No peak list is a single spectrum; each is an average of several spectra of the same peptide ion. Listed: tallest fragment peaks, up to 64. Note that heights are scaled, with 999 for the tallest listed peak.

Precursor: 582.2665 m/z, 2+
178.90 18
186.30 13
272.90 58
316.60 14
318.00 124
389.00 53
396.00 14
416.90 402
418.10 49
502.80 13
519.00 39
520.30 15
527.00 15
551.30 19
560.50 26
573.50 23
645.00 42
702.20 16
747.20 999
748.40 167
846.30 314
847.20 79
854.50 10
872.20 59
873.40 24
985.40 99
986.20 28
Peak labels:
- 178.90: y1 +C[Carbamidomethyl]
- 519.00: y5
- 747.20: y7 +PM
- 846.30: y8 +V
- 318.00: b3 +DAM
- 416.90: b4 +V
- 645.00: b6 +PM
- 702.20: b7 +G
- 872.20: b9 +GL
- 985.40: b10 +L
- 389.00: a4
- 847.20: y8 13C
Call: DAMVPMGGLLC[Carbamidomethyl] (high, 99%)
Mods: carbamidomethylation on C11
Formula: C48H82N12O15S3
Monoisotopic mass: 1162.5185 Da
Intensity explained: 82%
From protein: Tryptophanase (tnaA, P0A853)
Location: 271-281
Order not shown by the fragments: D1-M3, P5-M6, G8-L9

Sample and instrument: The sample was obtained from Escherichia coli. Method used for fragmentation: CID. Low-resolution MS/MS; allow 0.5 m/z on fragment masses.